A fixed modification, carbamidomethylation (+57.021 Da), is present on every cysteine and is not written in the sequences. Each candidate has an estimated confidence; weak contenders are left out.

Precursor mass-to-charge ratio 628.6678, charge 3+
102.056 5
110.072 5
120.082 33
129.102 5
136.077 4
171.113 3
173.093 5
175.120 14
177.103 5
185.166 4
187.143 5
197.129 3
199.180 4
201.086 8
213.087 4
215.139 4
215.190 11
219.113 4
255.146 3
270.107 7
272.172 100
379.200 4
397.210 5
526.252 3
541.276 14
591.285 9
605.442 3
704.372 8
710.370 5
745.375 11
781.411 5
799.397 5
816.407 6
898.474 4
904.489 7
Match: EALTELAAVVAAGFPGDPR
P(correct): 90%
Formula: C84H134N22O27 | Precursor error: +1.4 ppm | Intensity explained: 74% | Bond coverage: 7 of 18 | Stretches of unproven order: E1-A2, L3-V9, V10-A11, G13-F14, P15-D17
Fragment matches: 102.056 a1, 120.082 immonium F, 171.113 internal AV, 173.093 a2, 175.120 y1, 187.143 internal LT-CO, 197.129 internal LT-H2O, 201.086 b2, 213.087 internal DP, 215.139 internal LT, 255.146 y2-NH3, 272.172 y2, 397.210 b4-H2O, 526.252 b5-H2O, 541.276 y5, 710.370 b7-H2O, 745.375 y7, 781.411 b8-H2O, 816.407 y8, 898.474 b9

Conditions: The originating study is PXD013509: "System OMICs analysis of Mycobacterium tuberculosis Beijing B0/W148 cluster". The sample analysed here came from Mycobacterium tuberculosis. Proteogenomic and multi-omics characterisation of Mycobacterium tuberculosis strain RUS_B0, a representative of the Beijing B0/W148 cluster, compared with reference strain H37Rv. Label-free proteomics of cultured cells was combined with genome and RNA-seq data to find expression differences, correct gene start sites and identify new genes; the H37Rv proteome came from a separate dataset. Experimental condition: material: cells; medium: Middlebrook 7H9 with OADC; extract: whole-cell lysate, in-gel trypsin digest. Protease used: trypsin. Measured on Q Exactive.